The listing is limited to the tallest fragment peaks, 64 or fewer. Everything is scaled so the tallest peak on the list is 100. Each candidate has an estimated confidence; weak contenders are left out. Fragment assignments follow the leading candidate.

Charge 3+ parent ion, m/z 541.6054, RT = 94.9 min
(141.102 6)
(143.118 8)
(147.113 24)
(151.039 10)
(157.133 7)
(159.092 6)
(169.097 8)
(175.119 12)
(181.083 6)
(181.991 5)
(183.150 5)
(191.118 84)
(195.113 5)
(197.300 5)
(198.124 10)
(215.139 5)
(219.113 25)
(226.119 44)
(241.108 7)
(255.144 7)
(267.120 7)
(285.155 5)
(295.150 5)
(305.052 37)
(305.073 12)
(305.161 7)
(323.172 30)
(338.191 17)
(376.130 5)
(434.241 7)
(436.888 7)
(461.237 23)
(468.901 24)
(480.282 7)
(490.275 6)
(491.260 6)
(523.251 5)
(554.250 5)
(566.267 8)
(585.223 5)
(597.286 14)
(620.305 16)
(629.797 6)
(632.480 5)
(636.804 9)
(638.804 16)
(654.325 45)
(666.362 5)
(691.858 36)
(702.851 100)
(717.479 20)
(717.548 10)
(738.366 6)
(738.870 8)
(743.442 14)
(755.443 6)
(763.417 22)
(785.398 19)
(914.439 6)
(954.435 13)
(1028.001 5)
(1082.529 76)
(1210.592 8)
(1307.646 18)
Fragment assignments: 147.113: y1 +K, 480.282: y4 +SFV, 666.362: y5 +W, 763.417: y6 +P, 914.439: y7 +E(na), 1082.529: y9 +PA, 1210.592: y10 +Q, 1307.646: y11 +P, 654.325: y11(2+), 702.851: y12(2+) +P, 468.901: y12(3+), 738.366: y13(2+) +A, 219.113: b2 +FA, 597.286: y10-NH3(2+), 191.118: a2, 141.102: int AP-CO, 169.097: int AP, 195.113: int PP, 198.124: int PQ-CO, 226.119: int PQ, 323.172: int PPQ, 491.260: int PPQPA, 159.092: Imm-W, 738.870: y13(2+) iso1
Top candidate: FAPPQPAEPWSFVK, carrying a sodium ion in place of a proton (+21.982 Da) at an undetermined site
Confidence: good
Measured neutral mass: 1621.794 Da

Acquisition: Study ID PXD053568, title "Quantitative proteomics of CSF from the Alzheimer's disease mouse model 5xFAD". Sample species: Mus musculus. Sample details: material: cerebrospinal fluid. Digestion protease: trypsin. Mass spectrometer Q Exactive HF, fragmentation HCD.